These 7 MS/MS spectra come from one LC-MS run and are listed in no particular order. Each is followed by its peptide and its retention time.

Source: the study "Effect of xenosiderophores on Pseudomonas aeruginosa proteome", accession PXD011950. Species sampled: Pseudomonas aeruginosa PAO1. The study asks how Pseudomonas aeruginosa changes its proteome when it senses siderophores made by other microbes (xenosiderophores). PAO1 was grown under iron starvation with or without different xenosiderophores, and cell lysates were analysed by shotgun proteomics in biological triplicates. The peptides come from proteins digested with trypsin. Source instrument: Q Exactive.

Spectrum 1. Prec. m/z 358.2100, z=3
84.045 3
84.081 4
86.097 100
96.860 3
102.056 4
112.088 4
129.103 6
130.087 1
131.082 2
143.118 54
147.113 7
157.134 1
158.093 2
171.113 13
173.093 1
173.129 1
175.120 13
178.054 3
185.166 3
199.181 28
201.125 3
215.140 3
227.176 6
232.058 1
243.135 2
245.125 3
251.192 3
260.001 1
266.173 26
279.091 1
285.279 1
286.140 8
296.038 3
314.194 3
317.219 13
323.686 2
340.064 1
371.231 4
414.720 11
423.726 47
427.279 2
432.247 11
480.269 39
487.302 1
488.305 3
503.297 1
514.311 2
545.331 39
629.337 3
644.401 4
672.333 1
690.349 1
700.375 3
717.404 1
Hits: {"LLEADSIRR": "very high, 99%"}
Peaks accounted for:
84.045 3 E-H2O immonium
84.081 4 n/a
86.097 100 L/I immonium
96.860 3 n/a
102.056 4 E immonium
112.088 4 R-NH3 immonium
129.103 6 n/a
130.087 1 n/a
131.082 2 n/a
143.118 54 n/a
147.113 7 n/a
157.134 1 n/a
158.093 2 y_1-NH3
171.113 13 n/a
173.093 1 n/a
173.129 1 SI-CO internal
175.120 13 y_1
178.054 3 n/a
185.166 3 n/a
199.181 28 a_2
201.125 3 SI internal
215.140 3 LE-CO internal
227.176 6 b_2
232.058 1 n/a
243.135 2 LE internal
245.125 3 n/a
251.192 3 n/a
260.001 1 n/a
266.173 26 y_4++
279.091 1 n/a
285.279 1 n/a
286.140 8 n/a
296.038 3 n/a
314.194 3 y_2-NH3
317.219 13 n/a
323.686 2 y_5++
340.064 1 n/a
371.231 4 n/a
414.720 11 y_7-H2O++
423.726 47 y_7++
427.279 2 y_3-NH3
432.247 11 n/a
480.269 39 y_8++
487.302 1 n/a
488.305 3 n/a
503.297 1 n/a
514.311 2 y_4-NH3
545.331 39 n/a
629.337 3 y_5-NH3
644.401 4 n/a
672.333 1 n/a
690.349 1 n/a
700.375 3 y_6-NH3
717.404 1 y_6
Elution time: 56.1 minutes

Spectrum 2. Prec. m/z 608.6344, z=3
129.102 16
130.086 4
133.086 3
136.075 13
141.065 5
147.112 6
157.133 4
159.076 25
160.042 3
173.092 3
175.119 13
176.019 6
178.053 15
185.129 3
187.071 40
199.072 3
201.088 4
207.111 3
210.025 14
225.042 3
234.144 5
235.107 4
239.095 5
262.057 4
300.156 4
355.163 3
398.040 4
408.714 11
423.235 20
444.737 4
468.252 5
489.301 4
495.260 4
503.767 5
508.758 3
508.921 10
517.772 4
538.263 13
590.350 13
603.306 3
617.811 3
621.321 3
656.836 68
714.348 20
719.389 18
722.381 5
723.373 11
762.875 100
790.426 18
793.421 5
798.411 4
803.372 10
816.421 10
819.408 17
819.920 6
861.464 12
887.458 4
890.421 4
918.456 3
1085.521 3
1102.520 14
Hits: {"GELPDARYEALADFTR": "very high, 99%"}
Peaks accounted for:
129.102 16 n/a
130.086 4 n/a
133.086 3 n/a
136.075 13 Y immonium
141.065 5 n/a
147.112 6 n/a
157.133 4 AL-CO internal
159.076 25 a_2
160.042 3 n/a
173.092 3 EA-CO internal
175.119 13 y_1
176.019 6 n/a
178.053 15 n/a
185.129 3 AL internal
187.071 40 b_2
199.072 3 n/a
201.088 4 EA internal
207.111 3 n/a
210.025 14 n/a
225.042 3 n/a
234.144 5 n/a
235.107 4 n/a
239.095 5 n/a
262.057 4 n/a
300.156 4 b_3
355.163 3 n/a
398.040 4 n/a
408.714 11 n/a
423.235 20 y_3
444.737 4 n/a
468.252 5 n/a
489.301 4 n/a
495.260 4 n/a
503.767 5 n/a
508.758 3 n/a
508.921 10 y_13+++
517.772 4 n/a
538.263 13 y_4
590.350 13 n/a
603.306 3 n/a
617.811 3 n/a
621.321 3 y_10++
656.836 68 y_11++
714.348 20 y_12++
719.389 18 n/a
722.381 5 y_6
723.373 11 n/a
762.875 100 y_13++
790.426 18 n/a
793.421 5 y_7
798.411 4 n/a
803.372 10 n/a
816.421 10 n/a
819.408 17 n/a
819.920 6 n/a
861.464 12 n/a
887.458 4 n/a
890.421 4 n/a
918.456 3 n/a
1085.521 3 y_9
1102.520 14 b_10
Elution time: 110.4 minutes

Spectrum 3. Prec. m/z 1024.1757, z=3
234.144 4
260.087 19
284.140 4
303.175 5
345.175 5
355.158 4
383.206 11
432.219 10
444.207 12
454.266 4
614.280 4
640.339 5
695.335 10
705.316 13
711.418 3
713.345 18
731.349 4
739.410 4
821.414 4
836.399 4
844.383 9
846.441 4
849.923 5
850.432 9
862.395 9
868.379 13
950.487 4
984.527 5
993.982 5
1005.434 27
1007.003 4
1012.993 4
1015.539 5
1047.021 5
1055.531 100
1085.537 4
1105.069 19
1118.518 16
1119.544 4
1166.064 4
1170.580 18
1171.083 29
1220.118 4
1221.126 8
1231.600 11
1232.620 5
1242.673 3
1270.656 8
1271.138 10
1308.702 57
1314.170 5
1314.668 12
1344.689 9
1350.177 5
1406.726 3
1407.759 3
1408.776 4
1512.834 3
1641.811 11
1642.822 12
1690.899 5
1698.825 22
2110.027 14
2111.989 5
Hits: {"SGDLASTVMVPNSLGPAELLLHYGTDEQR": "very high, 99%"}
Peaks accounted for:
234.144 4 n/a
260.087 19 b_3
284.140 4 n/a
303.175 5 y_2
345.175 5 n/a
355.158 4 b_4-H2O
383.206 11 n/a
432.219 10 y_3
444.207 12 b_5
454.266 4 n/a
614.280 4 b_7-H2O
640.339 5 n/a
695.335 10 n/a
705.316 13 y_6
711.418 3 n/a
713.345 18 b_8-H2O
731.349 4 b_8
739.410 4 n/a
821.414 4 y_14++
836.399 4 n/a
844.383 9 b_9-H2O
846.441 4 n/a
849.923 5 y_15++
850.432 9 y_15++ iso1
862.395 9 b_9
868.379 13 y_7
950.487 4 n/a
984.527 5 n/a
993.982 5 n/a
1005.434 27 y_8
1007.003 4 y_18++
1012.993 4 n/a
1015.539 5 n/a
1047.021 5 y_19-NH3++
1055.531 100 y_19++
1085.537 4 n/a
1105.069 19 y_20++
1118.518 16 y_9
1119.544 4 n/a
1166.064 4 n/a
1170.580 18 y_21++
1171.083 29 y_21++ iso1
1220.118 4 y_22++
1221.126 8 n/a
1231.600 11 y_10
1232.620 5 n/a
1242.673 3 n/a
1270.656 8 y_23++
1271.138 10 n/a
1308.702 57 n/a
1314.170 5 y_24++
1314.668 12 y_24++ iso1
1344.689 9 y_11
1350.177 5 n/a
1406.726 3 n/a
1407.759 3 n/a
1408.776 4 n/a
1512.834 3 n/a
1641.811 11 y_14
1642.822 12 y_14 iso1
1690.899 5 n/a
1698.825 22 y_15
2110.027 14 y_19
2111.989 5 n/a
Elution time: 125.8 minutes

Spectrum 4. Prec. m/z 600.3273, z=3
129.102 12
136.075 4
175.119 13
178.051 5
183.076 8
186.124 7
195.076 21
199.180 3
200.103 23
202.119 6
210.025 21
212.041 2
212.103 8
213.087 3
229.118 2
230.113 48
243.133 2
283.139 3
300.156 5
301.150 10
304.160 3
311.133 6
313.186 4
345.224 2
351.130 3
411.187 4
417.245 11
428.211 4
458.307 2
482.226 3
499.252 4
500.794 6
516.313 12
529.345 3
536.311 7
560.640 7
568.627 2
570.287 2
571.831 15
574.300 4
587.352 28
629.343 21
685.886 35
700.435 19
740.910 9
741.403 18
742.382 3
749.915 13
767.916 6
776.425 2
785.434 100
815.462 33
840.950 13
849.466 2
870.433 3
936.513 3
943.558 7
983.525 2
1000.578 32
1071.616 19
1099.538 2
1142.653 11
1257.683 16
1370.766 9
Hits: {"TQAQLDAAGKDIAVLER": "very high, 99%"}
Peaks accounted for:
129.102 12 n/a
136.075 4 n/a
175.119 13 y_1
178.051 5 n/a
183.076 8 n/a
186.124 7 GK internal
195.076 21 n/a
199.180 3 n/a
200.103 23 QA internal
202.119 6 a_2
210.025 21 n/a
212.041 2 n/a
212.103 8 b_2-H2O
213.087 3 b_2-NH3
229.118 2 LD internal
230.113 48 b_2
243.133 2 LE internal
283.139 3 b_3-H2O
300.156 5 LDA internal
301.150 10 b_3
304.160 3 y_2
311.133 6 n/a
313.186 4 AQL internal
345.224 2 n/a
351.130 3 n/a
411.187 4 n/a
417.245 11 y_3
428.211 4 AQLD internal
458.307 2 n/a
482.226 3 n/a
499.252 4 n/a
500.794 6 y_9++
516.313 12 y_4
529.345 3 n/a
536.311 7 y_10++
560.640 7 n/a
568.627 2 n/a
570.287 2 n/a
571.831 15 y_11++
574.300 4 n/a
587.352 28 y_5
629.343 21 y_12++
685.886 35 y_13++
700.435 19 y_6
740.910 9 y_14-H2O++
741.403 18 y_14-NH3++
742.382 3 n/a
749.915 13 y_14++
767.916 6 n/a
776.425 2 y_15-H2O++
785.434 100 y_15++
815.462 33 y_7
840.950 13 y_16-NH3++
849.466 2 y_16++
870.433 3 n/a
936.513 3 n/a
943.558 7 y_8
983.525 2 n/a
1000.578 32 y_9
1071.616 19 y_10
1099.538 2 b_11
1142.653 11 y_11
1257.683 16 y_12
1370.766 9 y_13
Elution time: 93.3 minutes

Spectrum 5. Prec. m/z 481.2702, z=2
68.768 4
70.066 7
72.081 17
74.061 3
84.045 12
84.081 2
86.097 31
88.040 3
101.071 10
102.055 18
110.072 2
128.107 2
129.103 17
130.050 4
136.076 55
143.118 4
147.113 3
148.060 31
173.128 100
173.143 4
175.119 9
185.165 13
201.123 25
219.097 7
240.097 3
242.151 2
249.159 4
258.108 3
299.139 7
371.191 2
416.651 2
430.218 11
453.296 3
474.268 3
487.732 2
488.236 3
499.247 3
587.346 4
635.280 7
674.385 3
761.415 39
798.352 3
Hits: {"TVSSLNNVK": "very high, 99%"}
Peaks accounted for:
68.768 4 n/a
70.066 7 n/a
72.081 17 V immonium
74.061 3 a_1
84.045 12 n/a
84.081 2 K-NH3 immonium
86.097 31 L/I immonium
88.040 3 n/a
101.071 10 n/a
102.055 18 n/a
110.072 2 n/a
128.107 2 n/a
129.103 17 y_1-H2O
130.050 4 n/a
136.076 55 n/a
143.118 4 n/a
147.113 3 y_1
148.060 31 n/a
173.128 100 a_2
173.143 4 n/a
175.119 9 n/a
185.165 13 n/a
201.123 25 b_2
219.097 7 n/a
240.097 3 n/a
242.151 2 n/a
249.159 4 n/a
258.108 3 n/a
299.139 7 n/a
371.191 2 n/a
416.651 2 n/a
430.218 11 n/a
453.296 3 n/a
474.268 3 y_4
487.732 2 n/a
488.236 3 n/a
499.247 3 n/a
587.346 4 y_5
635.280 7 n/a
674.385 3 y_6
761.415 39 y_7
798.352 3 n/a
Elution time: 37.6 minutes

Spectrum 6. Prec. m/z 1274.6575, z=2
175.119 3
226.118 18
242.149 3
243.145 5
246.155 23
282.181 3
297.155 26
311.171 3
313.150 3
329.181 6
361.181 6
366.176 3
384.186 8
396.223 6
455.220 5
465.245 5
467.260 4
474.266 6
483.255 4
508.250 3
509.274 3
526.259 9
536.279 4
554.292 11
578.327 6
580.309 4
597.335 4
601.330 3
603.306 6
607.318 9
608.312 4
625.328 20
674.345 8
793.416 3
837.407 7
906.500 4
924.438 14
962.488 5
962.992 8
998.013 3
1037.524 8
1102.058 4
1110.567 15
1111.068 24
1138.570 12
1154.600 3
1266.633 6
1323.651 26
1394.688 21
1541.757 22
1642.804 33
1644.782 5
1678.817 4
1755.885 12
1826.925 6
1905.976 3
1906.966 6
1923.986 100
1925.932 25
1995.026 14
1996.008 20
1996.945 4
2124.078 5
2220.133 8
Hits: {"VAASPQAPALTFAGQTLSYAELDAR": "very high, 99%"}
Peaks accounted for:
175.119 3 y_1
226.118 18 PQ internal
242.149 3 b_3
243.145 5 n/a
246.155 23 y_2
282.181 3 PAL internal
297.155 26 PQA internal
311.171 3 b_4-H2O
313.150 3 SPQ internal
329.181 6 b_4
361.181 6 y_3
366.176 3 n/a
384.186 8 ASPQ internal
396.223 6 n/a
455.220 5 n/a
465.245 5 PQAPA internal
467.260 4 n/a
474.266 6 y_4
483.255 4 n/a
508.250 3 n/a
509.274 3 n/a
526.259 9 n/a
536.279 4 b_6-H2O
554.292 11 b_6
578.327 6 PQAPAL internal
580.309 4 n/a
597.335 4 a_7
601.330 3 PALTFA internal
603.306 6 y_5
607.318 9 b_7-H2O
608.312 4 n/a
625.328 20 b_7
674.345 8 y_6
793.416 3 b_9
837.407 7 y_7
906.500 4 b_10
924.438 14 y_8
962.488 5 y_18++
962.992 8 y_18++ iso1
998.013 3 y_19++
1037.524 8 y_9
1102.058 4 y_21-NH3++
1110.567 15 y_21++
1111.068 24 y_21++ iso1
1138.570 12 y_10
1154.600 3 n/a
1266.633 6 y_11
1323.651 26 y_12
1394.688 21 y_13
1541.757 22 y_14
1642.804 33 y_15
1644.782 5 n/a
1678.817 4 n/a
1755.885 12 y_16
1826.925 6 y_17
1905.976 3 y_18-H2O
1906.966 6 y_18-H2O iso1
1923.986 100 y_18
1925.932 25 n/a
1995.026 14 y_19
1996.008 20 n/a
1996.945 4 n/a
2124.078 5 n/a
2220.133 8 y_21
Elution time: 121.0 minutes

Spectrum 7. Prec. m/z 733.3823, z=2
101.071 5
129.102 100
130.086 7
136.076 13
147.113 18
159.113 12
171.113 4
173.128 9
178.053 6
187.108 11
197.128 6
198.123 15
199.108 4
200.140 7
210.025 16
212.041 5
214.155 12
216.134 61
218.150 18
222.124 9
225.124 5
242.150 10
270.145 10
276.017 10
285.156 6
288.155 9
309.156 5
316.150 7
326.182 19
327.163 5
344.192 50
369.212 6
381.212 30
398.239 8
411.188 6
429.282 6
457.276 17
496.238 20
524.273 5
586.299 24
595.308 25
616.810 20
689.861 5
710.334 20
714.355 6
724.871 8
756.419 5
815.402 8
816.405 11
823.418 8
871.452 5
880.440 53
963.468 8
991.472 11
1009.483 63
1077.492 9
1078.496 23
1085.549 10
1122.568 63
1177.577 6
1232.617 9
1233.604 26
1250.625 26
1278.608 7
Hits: {"SKQIEGLDVDYAK": "very high, 99%"}
Peaks accounted for:
101.071 5 Q immonium
129.102 100 y_1-H2O
130.086 7 y_1-NH3
136.076 13 Y immonium
147.113 18 y_1
159.113 12 n/a
171.113 4 GL internal
173.128 9 n/a
178.053 6 n/a
187.108 11 n/a
197.128 6 n/a
198.123 15 b_2-H2O
199.108 4 b_2-NH3
200.140 7 y_2-H2O
210.025 16 n/a
212.041 5 n/a
214.155 12 QI-CO internal
216.134 61 b_2
218.150 18 y_2
222.124 9 n/a
225.124 5 n/a
242.150 10 QI internal
270.145 10 n/a
276.017 10 n/a
285.156 6 n/a
288.155 9 n/a
309.156 5 n/a
316.150 7 n/a
326.182 19 b_3-H2O
327.163 5 b_3-NH3
344.192 50 b_3
369.212 6 n/a
381.212 30 y_3
398.239 8 n/a
411.188 6 n/a
429.282 6 a_4
457.276 17 b_4
496.238 20 y_4
524.273 5 n/a
586.299 24 n/a
595.308 25 y_5
616.810 20 y_11-H2O++
689.861 5 y_12++
710.334 20 y_6
714.355 6 n/a
724.871 8 precursor-NH3++
756.419 5 b_7
815.402 8 n/a
816.405 11 n/a
823.418 8 y_7
871.452 5 b_8
880.440 53 y_8
963.468 8 n/a
991.472 11 y_9-H2O
1009.483 63 y_9
1077.492 9 n/a
1078.496 23 n/a
1085.549 10 b_10
1122.568 63 y_10
1177.577 6 n/a
1232.617 9 y_11-H2O
1233.604 26 y_11-NH3
1250.625 26 y_11
1278.608 7 n/a
Elution time: 74.4 minutes